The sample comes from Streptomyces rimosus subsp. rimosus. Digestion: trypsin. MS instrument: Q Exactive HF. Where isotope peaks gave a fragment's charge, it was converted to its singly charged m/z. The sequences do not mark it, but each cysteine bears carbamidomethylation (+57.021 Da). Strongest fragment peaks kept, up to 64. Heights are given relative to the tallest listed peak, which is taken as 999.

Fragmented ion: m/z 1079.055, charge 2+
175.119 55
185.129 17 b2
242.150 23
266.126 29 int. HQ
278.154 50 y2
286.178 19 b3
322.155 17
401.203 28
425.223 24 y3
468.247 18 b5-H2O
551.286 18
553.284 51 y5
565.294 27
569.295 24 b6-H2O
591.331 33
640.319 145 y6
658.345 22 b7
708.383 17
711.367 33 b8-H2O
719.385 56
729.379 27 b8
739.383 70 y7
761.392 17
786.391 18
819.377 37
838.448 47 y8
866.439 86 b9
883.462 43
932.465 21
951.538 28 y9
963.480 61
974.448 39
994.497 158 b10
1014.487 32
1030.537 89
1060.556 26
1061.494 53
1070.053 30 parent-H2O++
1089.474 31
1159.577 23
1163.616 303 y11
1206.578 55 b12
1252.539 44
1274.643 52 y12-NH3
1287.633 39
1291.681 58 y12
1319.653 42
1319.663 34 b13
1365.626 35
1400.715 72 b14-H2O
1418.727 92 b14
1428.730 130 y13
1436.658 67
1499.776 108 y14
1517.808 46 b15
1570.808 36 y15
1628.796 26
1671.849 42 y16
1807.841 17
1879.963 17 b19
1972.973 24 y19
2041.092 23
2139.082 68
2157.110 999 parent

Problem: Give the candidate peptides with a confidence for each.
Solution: ALTEATAAHQPDLVVSAGFMK
Reliability: firm

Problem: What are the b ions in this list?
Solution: b2, b3, b7, b8, b9, b10, b12, b13, b14, b15 and b19.

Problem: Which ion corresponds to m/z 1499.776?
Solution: That peak, m/z 1499.776, is y14: the last 14 residues (AHQPDLVVSAGFMK), charge 1+.

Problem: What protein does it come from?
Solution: Phosphoribosylglycinamide formyltransferase (purN, A0ABY3Z0R5), residues 131 to 151.